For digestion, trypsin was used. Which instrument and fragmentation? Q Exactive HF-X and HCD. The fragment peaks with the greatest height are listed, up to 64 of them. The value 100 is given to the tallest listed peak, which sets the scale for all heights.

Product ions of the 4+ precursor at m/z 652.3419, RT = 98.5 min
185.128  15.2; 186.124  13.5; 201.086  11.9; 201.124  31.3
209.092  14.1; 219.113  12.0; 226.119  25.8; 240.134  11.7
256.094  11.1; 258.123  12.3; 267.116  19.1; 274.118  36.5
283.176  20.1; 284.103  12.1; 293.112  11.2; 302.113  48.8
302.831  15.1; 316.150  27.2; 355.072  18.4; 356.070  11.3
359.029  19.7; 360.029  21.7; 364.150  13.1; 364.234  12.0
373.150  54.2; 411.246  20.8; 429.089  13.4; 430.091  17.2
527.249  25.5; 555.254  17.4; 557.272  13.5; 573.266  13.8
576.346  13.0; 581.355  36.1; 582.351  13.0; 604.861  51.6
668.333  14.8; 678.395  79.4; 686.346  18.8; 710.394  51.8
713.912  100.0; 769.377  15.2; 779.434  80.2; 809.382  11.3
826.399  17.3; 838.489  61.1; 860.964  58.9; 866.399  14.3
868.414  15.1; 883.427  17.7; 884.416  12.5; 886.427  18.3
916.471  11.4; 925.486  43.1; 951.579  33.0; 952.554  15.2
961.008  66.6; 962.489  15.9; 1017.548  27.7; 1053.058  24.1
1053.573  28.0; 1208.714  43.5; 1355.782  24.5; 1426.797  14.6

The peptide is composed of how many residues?
Number of residues: 23.

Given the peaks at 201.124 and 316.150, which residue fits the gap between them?
Taking the difference yields 115.026, in agreement with aspartate (D), residue mass 115.027.

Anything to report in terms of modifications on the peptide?
No, there is none to report.

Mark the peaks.
411.246,y3
581.355,y5
710.394,y6
838.489,y7
951.579,y8
576.346,y10^2
1208.714,y11
604.861,y11^2
1355.782,y12
678.395,y12^2
1426.797,y13
713.912,y13^2
779.434,y14^2
860.964,y15^2
925.486,y16^2
961.008,y17^2
1017.548,y18^2
1053.058,y19^2
201.124,b2
316.150,b3
573.266,b5
686.346,b6
886.427,b8
916.471,y16-H2O^2
555.254,b5-H2O
668.333,b6-H2O
868.414,b8-H2O
185.128,int AL
201.086,int AE
219.113,int AF
258.123,int WA
274.118,int DW-CO
293.112,int EY
302.113,int DW
364.150,int AEY
373.150,int DWA

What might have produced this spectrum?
{"TVDWALAEYMAFGSLLKEGIHVR": "very high"}

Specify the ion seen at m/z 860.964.
The peak at m/z 860.964 comes from y15^2, that is, the last 15 residues (YMAFGSLLKEGIHVR), charge 2+.

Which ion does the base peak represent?
The peak at m/z 713.912 is assigned to y13^2, which represents the last 13 residues (AFGSLLKEGIHVR), charge 2+.

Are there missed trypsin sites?
The number of missed sites is 1: after K17.

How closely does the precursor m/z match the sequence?
The calculated m/z is 652.3413, so the error is +0.8 ppm.